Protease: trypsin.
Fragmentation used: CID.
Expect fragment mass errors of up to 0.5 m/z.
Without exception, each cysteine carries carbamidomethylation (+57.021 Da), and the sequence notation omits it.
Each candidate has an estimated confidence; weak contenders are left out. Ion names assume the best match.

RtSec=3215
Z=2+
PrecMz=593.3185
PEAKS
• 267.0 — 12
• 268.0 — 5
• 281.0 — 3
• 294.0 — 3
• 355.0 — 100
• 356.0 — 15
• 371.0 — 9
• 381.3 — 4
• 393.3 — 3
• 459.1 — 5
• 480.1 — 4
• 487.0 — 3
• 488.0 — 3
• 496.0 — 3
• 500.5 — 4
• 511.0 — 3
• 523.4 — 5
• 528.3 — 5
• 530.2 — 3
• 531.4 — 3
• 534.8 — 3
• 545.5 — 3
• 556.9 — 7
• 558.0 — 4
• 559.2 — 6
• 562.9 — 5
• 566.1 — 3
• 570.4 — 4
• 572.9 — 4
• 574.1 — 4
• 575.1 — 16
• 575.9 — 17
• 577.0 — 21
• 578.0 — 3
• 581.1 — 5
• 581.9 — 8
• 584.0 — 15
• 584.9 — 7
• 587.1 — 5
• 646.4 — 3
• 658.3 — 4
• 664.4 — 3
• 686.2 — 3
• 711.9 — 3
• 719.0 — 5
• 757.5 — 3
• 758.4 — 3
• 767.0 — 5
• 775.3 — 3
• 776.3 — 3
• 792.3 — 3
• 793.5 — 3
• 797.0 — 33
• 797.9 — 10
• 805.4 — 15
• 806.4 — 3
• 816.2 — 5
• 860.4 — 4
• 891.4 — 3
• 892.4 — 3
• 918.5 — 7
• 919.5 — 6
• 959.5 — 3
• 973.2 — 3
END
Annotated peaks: 381.3 b(4); 528.3 b(5); 530.2 y(4); 584.0 p-18^2; 658.3 y(5); 805.4 y(6); 806.4 y(6) M+1; 918.5 y(7)
Sequence: GPIIFQGYYK [fairly high]
Mods: none
Calculated mass: 1184.6230 Da
Explained intensity: 12%
Bonds covered: 4 of 9
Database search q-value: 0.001
Order not fixed by the main ion series: G1-I3, G7-K10